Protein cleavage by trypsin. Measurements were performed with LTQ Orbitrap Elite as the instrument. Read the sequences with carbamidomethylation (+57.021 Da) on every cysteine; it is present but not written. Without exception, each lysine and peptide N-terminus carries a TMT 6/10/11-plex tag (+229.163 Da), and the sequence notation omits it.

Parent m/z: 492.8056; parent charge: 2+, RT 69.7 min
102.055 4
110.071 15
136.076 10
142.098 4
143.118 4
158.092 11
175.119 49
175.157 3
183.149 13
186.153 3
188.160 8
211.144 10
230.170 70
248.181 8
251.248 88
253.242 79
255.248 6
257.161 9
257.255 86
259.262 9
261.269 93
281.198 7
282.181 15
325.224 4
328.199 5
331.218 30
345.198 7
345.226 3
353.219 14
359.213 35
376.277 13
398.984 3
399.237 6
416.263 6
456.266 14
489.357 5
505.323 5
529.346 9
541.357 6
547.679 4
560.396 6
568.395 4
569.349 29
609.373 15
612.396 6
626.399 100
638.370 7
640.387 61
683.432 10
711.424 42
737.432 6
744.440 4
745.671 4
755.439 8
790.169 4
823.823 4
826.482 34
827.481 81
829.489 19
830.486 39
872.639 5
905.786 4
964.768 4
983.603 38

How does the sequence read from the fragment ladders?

The uncharged mass of the precursor at m/z 492.8056 (2+) is 983.597 Da.

Stepping through the y ions from the C-terminus, beginning from water plus a proton (19.018):
y1 175.119: +156.101 = R
y3 345.226: +170.107 = a gap (could be A + V, or G + L/I, in either order)
y4 416.263: +71.037 = A
y5 529.346: +113.083 = L/I
y6 626.399: +97.053 = P
Delta (MH+ - last y): 358.20 = E with the terminal +229.16

We read the b series from the N-terminus, starting from a proton (1.007):
b1 359.213: +358.206 = E with the terminal +229.16
b2 456.266: +97.053 = P
b3 569.349: +113.083 = L/I
b4 640.387: +71.038 = A
b5 711.424: +71.037 = A
Final b -> MH+ less water: 255.17 = a gap (could be R + V, in either order)

b 711.424 plus y 175.119 differs from the neutral mass plus two protons by 99.07 = V

For the matched peptide, EPLAAVR, the calculated mass is 983.597 Da. The ladders do not distinguish L from I.

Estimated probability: 99%
Fragment ions:
y1	175.12
y3	345.23
y4	416.26
y5	529.35
y6	626.40
b1	359.21
b2	456.27
b3	569.35
b4	640.39
b5	711.42
y1-17	158.09
y2-17	257.16
y3-17	328.20
y4-17	399.24
y6-17	609.37
a1	331.22
a3	541.36
a4	612.40
a5	683.43
int. PLA	282.18
int. PLAA	353.22
immonium E	102.06
whole tag	230.17